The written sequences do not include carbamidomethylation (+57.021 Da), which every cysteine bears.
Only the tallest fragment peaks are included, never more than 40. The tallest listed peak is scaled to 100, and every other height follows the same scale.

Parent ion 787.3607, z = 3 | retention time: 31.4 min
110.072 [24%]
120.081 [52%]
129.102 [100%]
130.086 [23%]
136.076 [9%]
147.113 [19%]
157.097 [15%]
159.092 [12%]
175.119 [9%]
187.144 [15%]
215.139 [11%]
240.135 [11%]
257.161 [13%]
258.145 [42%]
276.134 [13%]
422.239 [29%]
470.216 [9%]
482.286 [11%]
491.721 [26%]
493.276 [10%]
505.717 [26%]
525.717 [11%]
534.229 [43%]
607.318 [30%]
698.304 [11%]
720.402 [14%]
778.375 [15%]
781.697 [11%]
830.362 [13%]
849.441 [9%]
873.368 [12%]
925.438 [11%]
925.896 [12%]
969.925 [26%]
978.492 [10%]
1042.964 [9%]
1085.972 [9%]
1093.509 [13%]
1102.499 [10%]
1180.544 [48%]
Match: [Carbamyl]-LSDQDRDHGLSDEELNAFQK
How sure: probable
Runners-up: n/a
Formula: C97H150N30O39; Bonds covered: 12 of 19; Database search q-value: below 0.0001; Organism: Mus musculus; Order not shown by the fragments: S2-D7, L10-S11, F18-Q19
Labelled peaks:
- 129.102: a1+
- 120.081: Imm-F
- 1180.544: precursor++
- 534.229: b9++
- 258.145: y2-NH3+
- 607.318: y5+
- 422.239: y3+
- 505.717: b8++
- 969.925: b17++
- 110.072: Imm-H
- 130.086: y1-NH3+
- 147.113: y1+
- 157.097: b1+
- 720.402: y6+
- 1093.509: y9+
- 257.161: y2-H2O+
- 276.134: internal FQ
- 873.368: b7+
- 925.896: b16-NH3++
- 525.717: b9-NH3++
- 978.492: y8+
- 493.276: y4+
- 1102.499: y19++
- 849.441: y7+

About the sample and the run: The biological material was derived from Mus musculus. Experimental condition: strain: NIH3T3; material: cell lysate; extract: biotinylated 20(S)-hydroxycholesterol probe pulldown. For digestion, trypsin was used. Acquired with HCD fragmentation.